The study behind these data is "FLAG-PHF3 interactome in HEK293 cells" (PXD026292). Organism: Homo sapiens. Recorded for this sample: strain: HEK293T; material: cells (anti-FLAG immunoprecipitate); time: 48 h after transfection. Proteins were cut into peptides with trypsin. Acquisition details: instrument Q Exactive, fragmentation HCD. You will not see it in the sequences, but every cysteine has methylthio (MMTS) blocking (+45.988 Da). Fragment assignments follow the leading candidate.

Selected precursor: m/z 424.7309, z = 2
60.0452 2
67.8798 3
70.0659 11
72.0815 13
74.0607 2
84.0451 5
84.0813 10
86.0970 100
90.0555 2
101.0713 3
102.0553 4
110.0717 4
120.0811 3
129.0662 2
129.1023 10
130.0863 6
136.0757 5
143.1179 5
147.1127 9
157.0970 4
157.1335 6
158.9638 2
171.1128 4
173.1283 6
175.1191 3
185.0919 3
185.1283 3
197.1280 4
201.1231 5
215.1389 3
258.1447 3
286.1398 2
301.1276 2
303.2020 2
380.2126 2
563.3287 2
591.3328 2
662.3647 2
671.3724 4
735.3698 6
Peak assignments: 147.11 y1, 303.20 y3, 735.37 y7, 171.11 b2, 286.14 b3, 129.10 y1-18, 130.09 y1-17, 671.37 y7-64, 143.12 a2, 258.14 a3, 157.10 internal GV, 72.08 immonium V, 84.08 immonium K-17, 86.10 immonium L/I
Peptide call: LGDIM(ox)GVK - very strong, 99%
Modified residues: oxidation on M5 | Calculated monoisotopic mass: 847.4473 Da | Bonds covered: 5 of 7 | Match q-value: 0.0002 | Protein match: Pre-mRNA-splicing factor ATP-dependent RNA helicase PRP16 (DHX38, Q92620) | Neutral mass: 847.447 Da | Residues whose order the peaks leave open: I4-M5, G6-V7